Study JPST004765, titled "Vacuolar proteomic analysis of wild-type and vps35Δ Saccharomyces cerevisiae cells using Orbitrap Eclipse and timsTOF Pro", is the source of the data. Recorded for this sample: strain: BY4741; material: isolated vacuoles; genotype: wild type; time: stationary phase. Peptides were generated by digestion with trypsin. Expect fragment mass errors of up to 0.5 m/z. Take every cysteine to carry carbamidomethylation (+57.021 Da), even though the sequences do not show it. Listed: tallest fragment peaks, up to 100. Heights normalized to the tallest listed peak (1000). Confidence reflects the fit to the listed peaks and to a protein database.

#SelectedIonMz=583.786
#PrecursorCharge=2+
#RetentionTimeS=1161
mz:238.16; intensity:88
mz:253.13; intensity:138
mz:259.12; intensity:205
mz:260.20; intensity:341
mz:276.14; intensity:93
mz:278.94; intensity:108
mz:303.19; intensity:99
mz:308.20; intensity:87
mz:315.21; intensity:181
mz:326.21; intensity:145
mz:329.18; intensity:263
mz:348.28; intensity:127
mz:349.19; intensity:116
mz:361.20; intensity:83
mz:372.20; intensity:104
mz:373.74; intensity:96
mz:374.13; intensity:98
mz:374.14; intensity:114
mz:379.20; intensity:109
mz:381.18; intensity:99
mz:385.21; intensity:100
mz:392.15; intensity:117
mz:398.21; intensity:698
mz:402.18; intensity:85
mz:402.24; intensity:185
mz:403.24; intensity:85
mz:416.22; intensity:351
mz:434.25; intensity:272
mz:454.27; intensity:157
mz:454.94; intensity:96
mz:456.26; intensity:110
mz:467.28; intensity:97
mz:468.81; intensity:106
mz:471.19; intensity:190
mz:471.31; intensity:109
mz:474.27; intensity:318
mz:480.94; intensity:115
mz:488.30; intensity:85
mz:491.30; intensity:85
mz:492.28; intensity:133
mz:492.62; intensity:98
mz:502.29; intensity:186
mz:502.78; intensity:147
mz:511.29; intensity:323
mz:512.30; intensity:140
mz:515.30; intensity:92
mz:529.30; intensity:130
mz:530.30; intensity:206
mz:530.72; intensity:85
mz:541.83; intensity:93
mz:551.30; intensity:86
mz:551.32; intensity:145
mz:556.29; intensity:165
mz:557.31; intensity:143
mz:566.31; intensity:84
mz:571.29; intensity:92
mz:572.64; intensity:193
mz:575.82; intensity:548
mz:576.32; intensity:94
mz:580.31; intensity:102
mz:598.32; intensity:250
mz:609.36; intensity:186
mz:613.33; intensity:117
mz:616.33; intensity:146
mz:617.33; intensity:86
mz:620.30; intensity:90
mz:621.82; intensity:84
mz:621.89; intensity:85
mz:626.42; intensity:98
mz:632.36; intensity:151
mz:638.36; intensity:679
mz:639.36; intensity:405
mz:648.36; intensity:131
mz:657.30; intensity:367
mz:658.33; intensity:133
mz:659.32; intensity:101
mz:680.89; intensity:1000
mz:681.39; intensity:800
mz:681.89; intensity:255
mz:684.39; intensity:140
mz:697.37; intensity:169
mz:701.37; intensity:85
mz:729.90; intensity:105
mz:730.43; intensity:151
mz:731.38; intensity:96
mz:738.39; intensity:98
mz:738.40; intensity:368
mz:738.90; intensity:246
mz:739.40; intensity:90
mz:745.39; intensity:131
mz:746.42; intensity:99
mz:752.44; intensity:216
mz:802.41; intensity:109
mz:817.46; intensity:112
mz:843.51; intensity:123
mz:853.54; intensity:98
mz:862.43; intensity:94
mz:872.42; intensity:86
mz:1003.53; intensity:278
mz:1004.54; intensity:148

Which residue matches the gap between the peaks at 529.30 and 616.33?
The two peaks differ by 87.03; this matches serine (S), residue mass 87.03.

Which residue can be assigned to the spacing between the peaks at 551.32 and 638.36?
The gap is 87.04, which matches serine (S), residue mass 87.03.

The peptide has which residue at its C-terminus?
It is glutamine (Q).

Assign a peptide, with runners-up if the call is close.
1. DVNSISFGSLQ - very strong

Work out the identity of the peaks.
y2 = 260.20, y5 = 551.32, y6 = 638.36, b3 = 329.18, b4 = 416.22, b5 = 529.30, b6 = 616.33, b4-H2O = 398.21, b5-H2O = 511.29, b6-H2O = 598.32, b7-H2O = 745.39, b8-H2O = 802.41, b10-NH3 = 1003.53, b10-NH3 13C = 1004.54

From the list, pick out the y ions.
y2, y5 and y6.

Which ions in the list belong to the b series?
b3, b4, b5 and b6.

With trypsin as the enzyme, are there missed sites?
The peptide contains none.

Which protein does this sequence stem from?
Cell wall protein ECM33 (ECM33, P38248), residues 214 to 224.